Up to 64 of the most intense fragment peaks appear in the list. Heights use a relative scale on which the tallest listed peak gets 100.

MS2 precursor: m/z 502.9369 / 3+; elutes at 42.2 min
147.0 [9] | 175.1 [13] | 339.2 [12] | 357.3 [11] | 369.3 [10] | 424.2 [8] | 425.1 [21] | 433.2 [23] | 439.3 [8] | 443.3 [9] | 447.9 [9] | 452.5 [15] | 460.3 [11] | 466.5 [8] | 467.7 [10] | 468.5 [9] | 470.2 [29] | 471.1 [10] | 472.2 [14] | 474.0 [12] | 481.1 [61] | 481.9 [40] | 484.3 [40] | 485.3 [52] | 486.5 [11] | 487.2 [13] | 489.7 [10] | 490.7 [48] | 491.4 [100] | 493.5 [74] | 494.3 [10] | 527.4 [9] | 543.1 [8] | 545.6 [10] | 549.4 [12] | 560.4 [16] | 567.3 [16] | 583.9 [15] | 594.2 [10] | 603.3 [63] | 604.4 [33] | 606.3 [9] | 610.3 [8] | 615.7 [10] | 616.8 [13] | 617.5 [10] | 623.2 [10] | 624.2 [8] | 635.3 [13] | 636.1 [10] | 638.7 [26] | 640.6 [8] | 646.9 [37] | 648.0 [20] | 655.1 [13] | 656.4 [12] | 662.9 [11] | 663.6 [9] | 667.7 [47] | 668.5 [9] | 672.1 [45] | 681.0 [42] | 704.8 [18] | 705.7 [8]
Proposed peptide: KVLSVDNM[+15.9949]NPFVK, almost certain, 98%
Modifications: oxidation on M8 | Precursor error: -1.5 ppm | Termini: one end was not made by the enzyme | Order not fixed by the main ion series: K1-V2, S4-V5, N7-M8, N9-V12
Ion assignments: 147.0 = y(1) | 433.2 = y(7)++ | 490.7 = y(8)++ | 583.9 = y(10)++ | 640.6 = y(11)++ | 527.4 = b(5) | 452.5 = b(8)++ | 681.0 = b(12)++ | 424.2 = y(7)-H2O++

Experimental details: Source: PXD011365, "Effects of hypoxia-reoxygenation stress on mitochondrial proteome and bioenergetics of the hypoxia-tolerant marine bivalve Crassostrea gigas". The analysed material came from Magallana gigas. Sample conditions: material: gill mitochondria. Protease used: trypsin. Fragmentation method: CID. Fragment masses are of low resolution, good to about 0.5 m/z.